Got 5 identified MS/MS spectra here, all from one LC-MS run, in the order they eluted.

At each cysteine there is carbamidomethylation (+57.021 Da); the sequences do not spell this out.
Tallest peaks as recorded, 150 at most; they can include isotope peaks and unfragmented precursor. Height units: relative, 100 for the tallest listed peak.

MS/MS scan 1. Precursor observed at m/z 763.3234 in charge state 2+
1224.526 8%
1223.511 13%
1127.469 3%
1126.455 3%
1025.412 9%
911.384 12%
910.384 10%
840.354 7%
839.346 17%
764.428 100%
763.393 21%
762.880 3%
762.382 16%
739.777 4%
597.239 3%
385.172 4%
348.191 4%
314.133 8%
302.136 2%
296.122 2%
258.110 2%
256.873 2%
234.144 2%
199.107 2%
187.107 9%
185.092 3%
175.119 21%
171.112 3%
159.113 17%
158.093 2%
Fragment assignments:
175.119 → y1 +R
597.239 → y4 +FCD
839.346 → y7 +GGQ
910.384 → y8 +A
1025.412 → y9 +D
1126.455 → y10 +T
1223.511 → y11 +P
187.107 → b2 +SV
302.136 → b3 +D
158.093 → y1-NH3
159.113 → a2
171.112 → internal PT-CO
199.107 → internal PT
296.122 → internal DPT-H2O
314.133 → internal DPT
385.172 → internal PTDA
840.354 → y7 isotope
911.384 → y8 isotope
1127.469 → y10 isotope
Candidate peptides:
- SVDPTDAGGQFCDR via the M+1 peak: confident
Calculated monoisotopic mass: 1523.6311 Da
Intensity explained: 48%
Source protein: Peptide methionine sulfoxide reductase MsrA (msrA-1, Q5LWG7)

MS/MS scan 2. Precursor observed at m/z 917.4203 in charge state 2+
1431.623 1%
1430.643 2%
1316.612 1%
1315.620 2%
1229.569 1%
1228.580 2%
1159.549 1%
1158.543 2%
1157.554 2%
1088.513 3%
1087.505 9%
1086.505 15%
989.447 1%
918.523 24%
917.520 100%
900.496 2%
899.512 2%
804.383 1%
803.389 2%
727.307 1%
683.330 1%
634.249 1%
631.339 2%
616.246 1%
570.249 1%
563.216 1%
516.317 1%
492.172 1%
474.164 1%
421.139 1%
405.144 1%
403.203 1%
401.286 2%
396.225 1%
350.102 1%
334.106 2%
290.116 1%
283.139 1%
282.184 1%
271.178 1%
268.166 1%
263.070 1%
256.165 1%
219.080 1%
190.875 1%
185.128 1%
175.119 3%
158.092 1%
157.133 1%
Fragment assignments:
175.119 → y1 +R
401.286 → y3 +LL
516.317 → y4 +D
631.339 → y5 +D
803.389 → y7 +GD
989.447 → y9 +GE
1086.505 → y10 +P
1157.554 → y11 +A
1228.580 → y12 +A
1315.620 → y13 +S
1430.643 → y14 +D
185.128 → b2 +IA
256.165 → b3 +A
403.203 → b4 +M[+15.9949]
158.092 → y1-NH3
271.178 → y2-NH3
157.133 → a2
219.080 → internal AM[+15.9949]
263.070 → internal M[+15.9949]D
290.116 → internal AAM[+15.9949]
334.106 → internal AM[+15.9949]D
350.102 → internal M[+15.9949]DS
405.144 → internal AAM[+15.9949]D
421.139 → internal AM[+15.9949]DS
1087.505 → y10 isotope
1088.513 → y10 2nd isotope
Candidate peptides:
- IAAM[+15.9949]DSAAPGEGDDDLLR via the M+1 peak: confident
Calculated monoisotopic mass: 1831.8258 Da
Intensity explained: 27%
Source protein: Leucine--tRNA ligase (leuS, Q5LMY0)

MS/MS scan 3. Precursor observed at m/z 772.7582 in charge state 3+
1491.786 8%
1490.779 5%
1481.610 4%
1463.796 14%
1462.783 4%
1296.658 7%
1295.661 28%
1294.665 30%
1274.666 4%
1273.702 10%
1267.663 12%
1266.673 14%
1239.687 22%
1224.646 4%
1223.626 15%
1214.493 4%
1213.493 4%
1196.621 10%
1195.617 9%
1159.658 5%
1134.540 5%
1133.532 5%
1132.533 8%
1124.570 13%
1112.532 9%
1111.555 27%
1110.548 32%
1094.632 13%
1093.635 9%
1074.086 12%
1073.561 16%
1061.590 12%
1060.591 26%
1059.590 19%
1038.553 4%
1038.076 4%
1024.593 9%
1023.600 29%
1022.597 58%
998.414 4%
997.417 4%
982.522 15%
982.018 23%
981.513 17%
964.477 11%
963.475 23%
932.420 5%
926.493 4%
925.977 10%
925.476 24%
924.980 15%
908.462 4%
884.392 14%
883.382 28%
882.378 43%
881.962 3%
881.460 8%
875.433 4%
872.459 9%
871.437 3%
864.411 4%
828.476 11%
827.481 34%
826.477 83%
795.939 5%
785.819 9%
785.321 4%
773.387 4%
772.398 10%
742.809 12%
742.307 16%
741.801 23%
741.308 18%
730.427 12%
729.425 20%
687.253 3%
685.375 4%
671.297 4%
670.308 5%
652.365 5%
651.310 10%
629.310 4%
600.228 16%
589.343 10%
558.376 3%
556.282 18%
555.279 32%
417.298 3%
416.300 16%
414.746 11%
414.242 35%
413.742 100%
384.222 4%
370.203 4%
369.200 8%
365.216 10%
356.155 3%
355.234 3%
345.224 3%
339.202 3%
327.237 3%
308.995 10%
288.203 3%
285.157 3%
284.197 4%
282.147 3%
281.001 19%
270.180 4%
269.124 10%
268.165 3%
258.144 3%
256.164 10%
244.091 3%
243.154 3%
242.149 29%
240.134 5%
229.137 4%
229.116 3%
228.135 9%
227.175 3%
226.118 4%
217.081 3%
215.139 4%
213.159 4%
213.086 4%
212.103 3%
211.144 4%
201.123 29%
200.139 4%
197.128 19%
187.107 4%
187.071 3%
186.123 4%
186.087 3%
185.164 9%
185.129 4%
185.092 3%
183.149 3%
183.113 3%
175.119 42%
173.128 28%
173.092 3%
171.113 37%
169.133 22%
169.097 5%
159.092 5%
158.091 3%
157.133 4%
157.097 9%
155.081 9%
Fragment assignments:
175.119 → y1 +R
416.300 → y3 +LK
729.425 → y6 +PTD
365.216 → y6 2+
413.742 → y7 2+ +P
1022.597 → y9 +PV
1093.635 → y10 +A
881.460 → y16 2+
924.980 → y17 2+ +S
981.513 → y18 2+ +L
171.113 → b2 +VA
242.149 → b3 +A
355.234 → b4 +L
963.475 → b10
1110.548 → b11 +F
1223.626 → b12 +I
1294.665 → b13 +A
1490.779 → b15 +PV
158.091 → y1-NH3
200.139 → y3-NH3 2+
872.459 → y16-H2O 2+
327.237 → a4
1266.673 → a13
1462.783 → a15
157.133 → internal AL-CO
169.097 → internal AP
169.133 → internal PV-CO
173.128 → internal LS-CO
183.113 → internal LS-H2O
185.129 → internal AL
197.128 → internal PV
201.123 → internal LS
217.081 → internal TD
227.175 → internal LL
229.116 → internal DL
240.134 → internal LSG-H2O
256.164 → internal AAL
258.144 → internal LSG
268.165 → internal APV
652.365 → internal PPTDLK
243.154 → b3 isotope
414.242 → y7 2+ isotope
414.746 → y7 2+ 2nd isotope
730.427 → y6 isotope
881.962 → y16 2+ isotope
925.476 → y17 2+ isotope
925.977 → y17 2+ 2nd isotope
964.477 → b10 isotope
982.018 → y18 2+ isotope
982.522 → y18 2+ 2nd isotope
1023.600 → y9 isotope
1111.555 → b11 isotope
1295.661 → b13 isotope
1296.658 → b13 2nd isotope
1491.786 → b15 isotope
Candidate peptides:
- VAALLSGDVDFIAPVPPTDLKR + a sodium ion in place of a proton (+21.982 Da) (site open): fairly confident
Source protein: Oligopeptide/dipeptide ABC transporter, periplasmic substrate-binding protein (SPO3774, Q5LLZ1)

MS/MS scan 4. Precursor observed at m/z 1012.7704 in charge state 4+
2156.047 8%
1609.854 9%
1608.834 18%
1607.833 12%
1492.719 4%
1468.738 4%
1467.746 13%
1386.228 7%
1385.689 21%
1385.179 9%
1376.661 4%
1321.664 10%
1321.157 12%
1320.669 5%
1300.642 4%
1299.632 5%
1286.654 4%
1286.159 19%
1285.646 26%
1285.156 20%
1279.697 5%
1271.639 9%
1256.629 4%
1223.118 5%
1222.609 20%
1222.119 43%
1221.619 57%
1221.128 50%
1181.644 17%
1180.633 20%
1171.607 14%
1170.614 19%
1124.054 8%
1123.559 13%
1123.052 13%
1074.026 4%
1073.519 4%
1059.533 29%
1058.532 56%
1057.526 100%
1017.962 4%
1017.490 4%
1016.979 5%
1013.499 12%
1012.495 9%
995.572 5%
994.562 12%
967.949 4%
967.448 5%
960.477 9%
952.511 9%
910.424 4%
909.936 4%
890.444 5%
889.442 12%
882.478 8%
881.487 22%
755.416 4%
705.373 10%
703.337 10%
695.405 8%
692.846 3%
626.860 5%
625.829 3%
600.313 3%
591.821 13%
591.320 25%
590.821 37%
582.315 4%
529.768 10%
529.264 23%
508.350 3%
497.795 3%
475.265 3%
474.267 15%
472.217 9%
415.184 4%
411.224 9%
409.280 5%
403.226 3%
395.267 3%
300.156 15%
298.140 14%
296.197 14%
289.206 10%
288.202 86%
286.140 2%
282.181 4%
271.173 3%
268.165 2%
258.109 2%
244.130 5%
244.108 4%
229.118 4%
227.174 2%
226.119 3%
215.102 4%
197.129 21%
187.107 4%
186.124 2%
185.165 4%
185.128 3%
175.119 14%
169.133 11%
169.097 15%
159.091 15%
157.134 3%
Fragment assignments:
175.119 → y1 +R
288.202 → y2 +I
403.226 → y3 +D
474.267 → y4 +A
703.337 → y6 +ND
889.442 → y8 +SV
960.477 → y9 +A
1057.526 → y10 +P
529.264 → y10 2+
1170.614 → y11 +L
1299.632 → y12 +E
1467.746 → y14 +PA
967.448 → y18 2+
1016.979 → y19 2+ +V
1073.519 → y20 2+ +I
1123.052 → y21 2+ +V
1221.128 → y23 2+ +PV
1256.629 → y24 2+ +A
1285.156 → y25 2+ +G
1320.669 → y26 2+ +A
1385.179 → y27 2+ +E
244.108 → b2 +WG
472.217 → b4 +LD
600.313 → b5 +K
881.487 → b8 +PAI
994.562 → b9 +I
497.795 → b9 2+
1180.633 → b11 +AD
590.821 → b11 2+
1279.697 → b12 +V
1607.833 → b16
271.173 → y2-NH3
286.140 → y5-H2O 2+
1376.661 → y27-NH3 2+
582.315 → b5-H2O
157.134 → internal AI-CO
169.097 → internal PA
169.133 → internal PV-CO
185.128 → internal AI
187.107 → internal SV
197.129 → internal PV
215.102 → internal DV
226.119 → internal GAP
227.174 → internal II
229.118 → internal LD
244.130 → internal DK
258.109 → internal EAG
268.165 → internal APV
282.181 → internal PAI
296.197 → internal PVV
298.140 → internal PAE
300.156 → internal IAD
395.267 → internal PAII
409.280 → internal PVVI
411.224 → internal PAEL
415.184 → internal ADVE
508.350 → internal PVVIV
159.091 → W immonium
289.206 → y2 isotope
529.768 → y10 2+ isotope
591.320 → b11 2+ isotope
591.821 → b11 2+ 2nd isotope
890.444 → y8 isotope
967.949 → y18 2+ isotope
995.572 → b9 isotope
1017.490 → y19 2+ isotope
1058.532 → y10 isotope
1059.533 → y10 2nd isotope
1074.026 → y20 2+ isotope
1123.559 → y21 2+ isotope
1124.054 → y21 2+ 2nd isotope
1181.644 → b11 isotope
1300.642 → y12 isotope
1385.689 → y27 2+ isotope
1468.738 → y14 isotope
1608.834 → b16 isotope
Candidate peptides:
- WGLDKPAIIADVEAGAPVVIVDTNNPAELPASVNDADIR with a sodium ion in place of a proton (+21.982 Da); the site is not settled: fairly confident
Source protein: inorganic diphosphatase (ppaC, Q5LNQ6)

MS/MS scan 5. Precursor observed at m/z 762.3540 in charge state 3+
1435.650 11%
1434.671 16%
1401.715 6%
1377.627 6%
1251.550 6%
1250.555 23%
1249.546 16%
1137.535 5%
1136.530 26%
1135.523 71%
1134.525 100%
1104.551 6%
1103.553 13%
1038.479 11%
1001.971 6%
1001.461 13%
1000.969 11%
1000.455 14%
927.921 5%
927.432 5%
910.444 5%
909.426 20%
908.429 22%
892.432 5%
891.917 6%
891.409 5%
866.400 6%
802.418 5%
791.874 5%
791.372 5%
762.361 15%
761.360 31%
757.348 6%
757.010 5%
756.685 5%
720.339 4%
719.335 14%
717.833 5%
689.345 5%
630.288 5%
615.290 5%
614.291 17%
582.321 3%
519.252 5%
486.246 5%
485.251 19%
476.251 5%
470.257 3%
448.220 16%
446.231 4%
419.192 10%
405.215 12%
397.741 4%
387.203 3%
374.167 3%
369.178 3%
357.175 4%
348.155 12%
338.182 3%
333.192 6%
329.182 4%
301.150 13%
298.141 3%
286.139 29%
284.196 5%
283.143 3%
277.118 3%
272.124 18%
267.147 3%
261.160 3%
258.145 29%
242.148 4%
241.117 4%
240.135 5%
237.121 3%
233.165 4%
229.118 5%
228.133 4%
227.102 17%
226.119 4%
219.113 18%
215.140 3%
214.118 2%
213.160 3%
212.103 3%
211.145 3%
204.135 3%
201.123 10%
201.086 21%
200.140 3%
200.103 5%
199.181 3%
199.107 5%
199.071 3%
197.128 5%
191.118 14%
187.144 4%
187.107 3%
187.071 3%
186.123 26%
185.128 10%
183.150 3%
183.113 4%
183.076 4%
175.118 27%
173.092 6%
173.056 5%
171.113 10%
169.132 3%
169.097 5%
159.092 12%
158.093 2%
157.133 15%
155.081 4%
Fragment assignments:
175.118 → y1 +R
338.182 → y2 +Y
485.251 → y3 +F
614.291 → y4 +E
1134.525 → y8
1249.546 → y9 +D
1434.671 → y11 +GK
717.833 → y11 2+
791.372 → y12 2+ +F
891.409 → y14 2+ +EA
1000.455 → y16 2+ +FA
173.056 → b2 +N[+0.9840]G
286.139 → b3 +I
1377.627 → b13
158.093 → y1-NH3
258.145 → a3
756.685 → precursor-NH3 3+
272.124 → internal AEA
301.150 → internal GKD
333.192 → internal FGK
348.155 → internal FAE
374.167 → internal PEF
419.192 → internal FAEA
448.220 → internal FGKD
615.290 → y4 isotope
791.874 → y12 2+ isotope
891.917 → y14 2+ isotope
1135.523 → y8 isotope
1136.530 → y8 2nd isotope
1137.535 → y8 3rd isotope
1250.555 → y9 isotope
1251.550 → y9 2nd isotope
Candidate peptides:
- N[+0.9840]GIFAEAFGKDPEFFEFYR: fairly confident
Calculated monoisotopic mass: 2284.0477 Da
Intensity explained: 48%
Source protein: Protein HflC (hflC, Q5LTT2)

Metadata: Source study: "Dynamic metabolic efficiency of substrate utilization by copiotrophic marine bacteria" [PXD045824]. The study's record names Alteromonas macleodii and Ruegeria pomeroyi DSS-3. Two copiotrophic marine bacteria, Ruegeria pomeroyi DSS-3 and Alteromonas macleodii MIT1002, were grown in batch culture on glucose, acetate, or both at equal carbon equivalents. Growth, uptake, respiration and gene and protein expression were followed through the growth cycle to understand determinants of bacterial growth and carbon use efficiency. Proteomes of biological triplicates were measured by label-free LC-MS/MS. Experimental condition: strain: DSS-3; material: cells; medium: acetate. The protease used was trypsin. Acquired on Orbitrap Fusion.